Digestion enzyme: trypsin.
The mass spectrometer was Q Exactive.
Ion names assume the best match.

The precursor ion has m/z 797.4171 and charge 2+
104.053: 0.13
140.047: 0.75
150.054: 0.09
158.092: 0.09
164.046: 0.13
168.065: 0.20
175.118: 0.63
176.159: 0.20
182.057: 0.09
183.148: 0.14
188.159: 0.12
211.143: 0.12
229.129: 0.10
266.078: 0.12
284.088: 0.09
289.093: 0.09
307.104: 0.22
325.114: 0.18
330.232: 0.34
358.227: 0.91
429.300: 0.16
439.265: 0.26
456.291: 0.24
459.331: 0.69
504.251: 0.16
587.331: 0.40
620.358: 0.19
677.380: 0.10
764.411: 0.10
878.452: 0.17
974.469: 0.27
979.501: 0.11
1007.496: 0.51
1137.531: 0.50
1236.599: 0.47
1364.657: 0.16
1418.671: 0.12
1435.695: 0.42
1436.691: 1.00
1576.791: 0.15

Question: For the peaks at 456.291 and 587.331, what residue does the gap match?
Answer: The spacing of 131.040 matches methionine (M), whose residue mass is 131.040.

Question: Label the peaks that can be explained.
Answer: 175.118 = y1 | 456.291 = y4 | 587.331 = y5 | 974.469 = y9 | 1137.531 = y10 | 1236.599 = y11 | 358.227 = b1 | 620.358 = b3 | 677.380 = b4 | 764.411 = b5 | 878.452 = b6 | 1007.496 = b7 | 158.092 = y1-NH3 | 229.129 = y2-NH3 | 439.265 = y4-NH3 | 330.232 = a1 | 429.300 = a2 | 979.501 = a7 | 183.148 = internal PL-CO | 211.143 = internal PL | 104.053 = imm(M)

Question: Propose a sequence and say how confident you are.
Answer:
1. (+229.16)-QVYGSNEMPLAR - 0.99

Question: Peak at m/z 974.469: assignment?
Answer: The peak at m/z 974.469 is the ion y9, which here means the last 9 residues (GSNEMPLAR), charge 1+.

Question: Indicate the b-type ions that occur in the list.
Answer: b1, b3, b4, b5, b6 and b7.

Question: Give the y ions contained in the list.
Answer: y1, y4, y5, y9, y10 and y11.